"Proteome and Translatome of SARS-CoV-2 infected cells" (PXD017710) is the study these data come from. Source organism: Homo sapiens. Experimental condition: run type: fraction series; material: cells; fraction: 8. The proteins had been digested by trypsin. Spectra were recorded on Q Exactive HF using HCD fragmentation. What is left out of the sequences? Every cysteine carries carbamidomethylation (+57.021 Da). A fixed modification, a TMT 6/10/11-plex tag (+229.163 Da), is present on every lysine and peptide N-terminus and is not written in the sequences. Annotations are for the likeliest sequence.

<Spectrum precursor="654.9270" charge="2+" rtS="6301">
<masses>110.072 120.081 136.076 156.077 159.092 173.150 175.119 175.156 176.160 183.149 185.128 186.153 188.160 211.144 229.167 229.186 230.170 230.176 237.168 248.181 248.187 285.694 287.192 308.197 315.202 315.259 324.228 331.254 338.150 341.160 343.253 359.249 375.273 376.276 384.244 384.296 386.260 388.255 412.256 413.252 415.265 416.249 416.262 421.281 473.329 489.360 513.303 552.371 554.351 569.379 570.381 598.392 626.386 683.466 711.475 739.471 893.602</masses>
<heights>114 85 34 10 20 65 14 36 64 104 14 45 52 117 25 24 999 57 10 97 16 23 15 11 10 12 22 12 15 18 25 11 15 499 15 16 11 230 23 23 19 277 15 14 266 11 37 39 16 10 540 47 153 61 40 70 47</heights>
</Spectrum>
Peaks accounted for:
m/z 376.276: y1+ +K
m/z 473.329: y2+ +P
m/z 570.381: y3+ +P
m/z 683.466: y4+ +L
m/z 893.602: y6+ +PL
m/z 416.249: b1+ +W
m/z 513.303: b2+ +P
m/z 626.386: b3+ +L
m/z 739.471: b4+ +L
m/z 359.249: y1-NH3+
m/z 552.371: y3-H2O+
m/z 388.255: a1+
m/z 598.392: a3+
m/z 711.475: a4+
m/z 183.149: internal-PL-CO
m/z 211.144: internal-PL
m/z 308.197: internal-LPP
m/z 324.228: internal-PLL
m/z 421.281: internal-PLLP
m/z 159.092: immonium W
m/z 230.170: whole tag
Assignment: WPLLPPK [secure, 99%]
Mods: only the fixed ones
Chemical formula: C60[13C]8H107N11[15N]2O12
Calculated monoisotopic mass: 1307.8371 Da
Error: +1.8 ppm
Backbone bonds with an ion: 6 of 6
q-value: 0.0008
Source protein: ATP-dependent RNA helicase SUPV3L1, mitochondrial (SUPV3L1, Q8IYB8)
Position in protein: 614-620
Species: Homo sapiens
Neutral mass: 1307.839 Da